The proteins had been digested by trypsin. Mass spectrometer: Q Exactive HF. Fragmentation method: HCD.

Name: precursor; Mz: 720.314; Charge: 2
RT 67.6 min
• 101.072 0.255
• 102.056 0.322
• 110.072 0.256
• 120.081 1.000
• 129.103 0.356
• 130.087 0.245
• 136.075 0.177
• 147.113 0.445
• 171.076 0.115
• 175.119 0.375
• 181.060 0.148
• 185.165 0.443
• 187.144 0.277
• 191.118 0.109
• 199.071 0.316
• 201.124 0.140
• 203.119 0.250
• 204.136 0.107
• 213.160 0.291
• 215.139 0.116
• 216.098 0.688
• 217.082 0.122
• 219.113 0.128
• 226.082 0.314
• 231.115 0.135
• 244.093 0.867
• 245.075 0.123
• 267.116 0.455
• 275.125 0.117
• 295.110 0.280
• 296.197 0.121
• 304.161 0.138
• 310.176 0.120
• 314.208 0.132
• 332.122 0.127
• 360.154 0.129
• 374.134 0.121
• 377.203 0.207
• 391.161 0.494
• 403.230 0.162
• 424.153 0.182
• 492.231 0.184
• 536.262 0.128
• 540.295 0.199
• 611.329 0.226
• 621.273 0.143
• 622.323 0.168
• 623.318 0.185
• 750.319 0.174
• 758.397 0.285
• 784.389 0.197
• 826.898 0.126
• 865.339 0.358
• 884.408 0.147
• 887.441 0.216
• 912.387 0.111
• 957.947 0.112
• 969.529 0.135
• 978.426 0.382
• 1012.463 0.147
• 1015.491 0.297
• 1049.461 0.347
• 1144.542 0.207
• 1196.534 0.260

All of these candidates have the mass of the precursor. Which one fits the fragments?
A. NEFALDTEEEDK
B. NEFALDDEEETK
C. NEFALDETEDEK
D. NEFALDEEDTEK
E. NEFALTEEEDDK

Best fit: D
Matching the b and y ions to the spectrum gives 8 for A, 9 for B, 9 for C, 11 for D and 7 for E.

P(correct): 99%
Annotated peaks: 102.056 (imm E); 120.081 (imm F); 129.103 (y1-H2O); 130.087 (y1-NH3); 147.113 (y1); 216.098 (a2); 226.082 (b2-H2O); 244.093 (b2); 374.134 (b3-NH3); 377.203 (y3); 391.161 (b3); 492.231 (y4); 621.273 (y5); 750.319 (y6); 865.339 (y7); 978.426 (y8); 1049.461 (y9); 1196.534 (y10)